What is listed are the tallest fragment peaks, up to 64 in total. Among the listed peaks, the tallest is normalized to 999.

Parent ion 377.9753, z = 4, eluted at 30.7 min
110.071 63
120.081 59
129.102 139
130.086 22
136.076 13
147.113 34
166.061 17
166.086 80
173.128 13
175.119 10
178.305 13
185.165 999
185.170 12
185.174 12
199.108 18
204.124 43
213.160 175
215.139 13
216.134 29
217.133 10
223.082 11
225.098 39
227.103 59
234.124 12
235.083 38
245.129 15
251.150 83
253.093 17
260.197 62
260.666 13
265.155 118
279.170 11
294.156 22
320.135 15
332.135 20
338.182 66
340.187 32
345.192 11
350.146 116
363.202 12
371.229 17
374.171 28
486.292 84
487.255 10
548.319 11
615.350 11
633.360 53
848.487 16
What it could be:
1) IHSPILSKFPELK: 0.99
Elemental formula: C72H117N17O18
Calculated monoisotopic mass: 1507.8762 Da
Mass error: -2.7 ppm
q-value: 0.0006
Measured neutral mass: 1507.872 Da
Residues the ladder does not order: I1-H2, P4-I5, S7-K8, P10-E11
Matched peaks: 147.11 [y1] | 260.20 [y2] | 486.29 [y4] | 633.36 [y5] | 848.49 [y7] | 251.15 [b2] | 338.18 [b3] | 548.32 [b5] | 129.10 [y1-H2O] | 130.09 [y1-NH3] | 371.23 [y3-H2O] | 615.35 [y5-H2O] | 340.19 [PEL internal] | 345.19 [SKF-H2O internal] | 363.20 [SKF internal] | 374.17 [FPE internal] | 487.26 [FPEL internal] | 110.07 [imm(H)] | 120.08 [imm(F)]

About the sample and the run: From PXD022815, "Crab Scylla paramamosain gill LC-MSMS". Species of origin: Scylla paramamosain. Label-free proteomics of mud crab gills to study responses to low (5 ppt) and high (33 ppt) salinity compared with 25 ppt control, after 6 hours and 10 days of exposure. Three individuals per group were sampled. Enzymatic digestion was performed using trypsin. The fragmentation method was HCD, and the measurements were made on Orbitrap Fusion Lumos.